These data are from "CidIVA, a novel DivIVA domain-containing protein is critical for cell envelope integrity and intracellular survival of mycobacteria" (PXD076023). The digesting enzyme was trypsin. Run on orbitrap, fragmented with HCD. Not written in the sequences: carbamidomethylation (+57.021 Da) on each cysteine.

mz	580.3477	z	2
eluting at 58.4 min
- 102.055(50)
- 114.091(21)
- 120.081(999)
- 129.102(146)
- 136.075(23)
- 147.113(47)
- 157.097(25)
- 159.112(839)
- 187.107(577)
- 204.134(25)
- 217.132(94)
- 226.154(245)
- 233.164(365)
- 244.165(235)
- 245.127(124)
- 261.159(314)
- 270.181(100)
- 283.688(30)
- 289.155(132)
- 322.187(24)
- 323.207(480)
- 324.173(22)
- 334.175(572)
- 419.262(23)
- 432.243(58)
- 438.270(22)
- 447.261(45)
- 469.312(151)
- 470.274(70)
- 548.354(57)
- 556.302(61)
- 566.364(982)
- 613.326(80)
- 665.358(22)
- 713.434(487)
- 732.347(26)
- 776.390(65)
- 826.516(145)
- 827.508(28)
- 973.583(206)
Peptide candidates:
* SVFLFPPKPK: about even, 50%
* SVFIFPPKPK: about even, 50%
These differ only by I and L, which have the same mass.
Marked peaks (top candidate): 120.081 -> imm. F | 129.102 -> y1-H2O | 147.113 -> y1 | 159.112 -> a2 | 187.107 -> b2 | 217.132 -> FP-CO internal | 226.154 -> y2-H2O | 233.164 -> FL-CO internal | 244.165 -> y2 | 245.127 -> FP internal | 261.159 -> FL internal | 283.688 -> y5++ | 323.207 -> PPK internal | 334.175 -> b3 | 419.262 -> a4 | 447.261 -> b4 | 469.312 -> y4 | 470.274 -> FPPK internal | 566.364 -> y5 | 713.434 -> y6 | 826.516 -> y7 | 973.583 -> y8